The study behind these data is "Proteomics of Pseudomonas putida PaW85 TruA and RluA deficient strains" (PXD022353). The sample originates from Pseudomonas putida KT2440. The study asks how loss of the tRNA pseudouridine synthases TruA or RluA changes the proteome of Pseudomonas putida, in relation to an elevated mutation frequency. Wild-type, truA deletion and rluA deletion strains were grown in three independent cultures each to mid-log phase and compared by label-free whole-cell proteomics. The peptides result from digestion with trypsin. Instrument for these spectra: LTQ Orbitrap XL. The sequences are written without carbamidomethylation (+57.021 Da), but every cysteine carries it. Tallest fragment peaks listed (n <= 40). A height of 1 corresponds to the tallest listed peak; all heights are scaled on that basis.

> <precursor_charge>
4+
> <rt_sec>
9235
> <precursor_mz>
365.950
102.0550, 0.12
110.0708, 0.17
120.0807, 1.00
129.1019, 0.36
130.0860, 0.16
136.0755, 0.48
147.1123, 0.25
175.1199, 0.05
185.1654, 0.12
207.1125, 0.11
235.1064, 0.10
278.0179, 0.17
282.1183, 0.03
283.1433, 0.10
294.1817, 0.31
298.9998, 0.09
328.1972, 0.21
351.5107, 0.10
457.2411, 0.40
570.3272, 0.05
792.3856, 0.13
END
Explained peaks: 147.1123: y1 +K, 294.1817: y2 +F, 792.3856: y6, 328.1972: b4, 457.2411: b5 +E, 570.3272: b6 +I, 129.1019: y1-18, 130.0860: y1-17, 120.0807: b3-18^2, 207.1125: internal-SF-28, 235.1064: internal-SF, 102.0550: immonium E, 136.0755: immonium Y
Hits:
* KAGAEIVSFTYFK: 99%
Modified residues: none
Chemical formula: C70H105N15O19
Calculated mass: 1459.7711 Da
Backbone bonds with an ion: 6 of 12
Species: Pseudomonas putida
Measured neutral mass: 1459.771 Da
Order not shown by the fragments: K1-A4, S8-Y11